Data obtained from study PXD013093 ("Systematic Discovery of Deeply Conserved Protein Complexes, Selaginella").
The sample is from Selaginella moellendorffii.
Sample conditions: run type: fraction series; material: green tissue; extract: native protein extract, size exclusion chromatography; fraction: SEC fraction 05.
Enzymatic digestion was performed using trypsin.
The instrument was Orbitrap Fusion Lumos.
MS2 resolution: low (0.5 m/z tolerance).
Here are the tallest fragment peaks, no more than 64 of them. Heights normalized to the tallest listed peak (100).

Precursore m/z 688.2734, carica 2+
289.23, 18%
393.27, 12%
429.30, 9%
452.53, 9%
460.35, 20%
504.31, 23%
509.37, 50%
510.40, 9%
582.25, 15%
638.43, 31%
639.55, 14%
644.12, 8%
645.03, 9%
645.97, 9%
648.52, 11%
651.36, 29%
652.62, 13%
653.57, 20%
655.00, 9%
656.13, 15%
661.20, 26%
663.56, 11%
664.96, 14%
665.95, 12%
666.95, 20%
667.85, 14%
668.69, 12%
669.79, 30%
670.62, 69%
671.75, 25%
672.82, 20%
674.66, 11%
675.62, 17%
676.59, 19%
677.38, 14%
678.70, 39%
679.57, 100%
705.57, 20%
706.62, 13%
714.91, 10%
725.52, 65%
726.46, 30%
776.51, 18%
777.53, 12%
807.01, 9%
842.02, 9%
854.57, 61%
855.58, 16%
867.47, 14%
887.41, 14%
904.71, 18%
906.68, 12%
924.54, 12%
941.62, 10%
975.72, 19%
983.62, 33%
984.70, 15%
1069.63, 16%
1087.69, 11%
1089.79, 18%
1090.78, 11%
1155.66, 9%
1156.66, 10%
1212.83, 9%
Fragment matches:
289.23 → y3+ +GGR
452.53 → y4+ +Y
509.37 → y5+ +G
638.43 → y6+ +E
725.52 → y7+ +S
854.57 → y8+ +E
983.62 → y9+ +E
1155.66 → y11+ +GD
393.27 → b4+
651.36 → b6+ +EE
867.47 → b8+ +SE
924.54 → b9+ +G
1087.69 → b10+ +Y
504.31 → b5-H2O+
679.57 → p-H2O++
510.40 → y5+ isotope
639.55 → y6+ isotope
726.46 → y7+ isotope
855.58 → y8+ isotope
984.70 → y9+ isotope
Sequence: YGGDEESEGYGGR
ID confidence: very high, 99%
PTMs: none; Elemental formula: C56H78N16O25; Mass error: -0.1 ppm; Matched intensity: 44%; Bond coverage: 8 of 12; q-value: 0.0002; Order not fixed by the main ion series: Y1-G2, G3-D4, G11-R13